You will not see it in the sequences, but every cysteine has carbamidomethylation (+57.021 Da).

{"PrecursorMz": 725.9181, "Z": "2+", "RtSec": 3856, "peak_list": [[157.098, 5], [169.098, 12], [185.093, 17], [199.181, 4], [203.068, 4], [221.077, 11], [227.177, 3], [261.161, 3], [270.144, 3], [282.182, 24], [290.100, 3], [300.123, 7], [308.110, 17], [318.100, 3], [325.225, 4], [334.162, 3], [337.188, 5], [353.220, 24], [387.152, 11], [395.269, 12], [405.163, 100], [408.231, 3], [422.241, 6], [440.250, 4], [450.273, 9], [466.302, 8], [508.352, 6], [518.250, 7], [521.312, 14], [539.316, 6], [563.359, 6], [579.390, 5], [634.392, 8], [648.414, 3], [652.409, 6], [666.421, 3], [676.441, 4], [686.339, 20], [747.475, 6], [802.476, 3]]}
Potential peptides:
#1 LLPALASVPALPSDS - 0.99
Theoretical neutral mass: 1449.8079 Da
Mass error: +9.5 ppm
Share of listed intensity explained: 75%
Bonds covered: 10 of 14
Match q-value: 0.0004
Species: Homo sapiens
Observed mass: 1449.822 Da
Residues whose order the peaks leave open: P3-A4, P9-A10, D14-S15
Fragment assignments: 157.098 -> internal-PS-28; 169.098 -> internal-PA; 185.093 -> internal-PS; 199.181 -> a2; 203.068 -> y2-18; 221.077 -> y2; 227.177 -> b2; 282.182 -> internal-LPA; 290.100 -> y3-18; 308.110 -> y3; 353.220 -> internal-PALA; 387.152 -> y4-18; 395.269 -> b4; 405.163 -> y4; 440.250 -> internal-PALAS; 508.352 -> b5; 518.250 -> y5; 579.390 -> b6; 648.414 -> b7-18; 666.421 -> b7; 686.339 -> y7; 747.475 -> b8-18

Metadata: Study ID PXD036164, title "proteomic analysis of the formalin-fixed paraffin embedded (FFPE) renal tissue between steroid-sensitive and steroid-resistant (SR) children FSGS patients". In terms of species, the sample is from Homo sapiens. Conditions of this sample: material: kidney biopsy, formalin-fixed paraffin-embedded; clinical group: focal segmental glomerulosclerosis (children). Protein cleavage by trypsin. Peptides were fragmented with HCD and the spectra were recorded on Q Exactive HF.